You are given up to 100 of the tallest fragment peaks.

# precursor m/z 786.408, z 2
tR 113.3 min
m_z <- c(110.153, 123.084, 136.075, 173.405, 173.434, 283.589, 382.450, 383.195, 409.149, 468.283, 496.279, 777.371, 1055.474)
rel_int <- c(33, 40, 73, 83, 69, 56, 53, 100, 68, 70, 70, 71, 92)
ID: [-17.0265]-QITGLLWNLSSNDK
Reliability: about even
Observed mass: 1570.801 Da
Annotated peaks: 383.195: b4+; 468.283: a5+; 496.279: b5+; 777.371: y7+

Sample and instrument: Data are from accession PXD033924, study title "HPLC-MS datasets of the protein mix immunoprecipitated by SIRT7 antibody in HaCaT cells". Species of origin: Homo sapiens. Sample details: strain: HaCaT; material: keratinocyte cell lysate; medium: DMEM with 10% fetal bovine serum. Digestion enzyme: trypsin. Instrument: Orbitrap Fusion; fragmentation: HCD.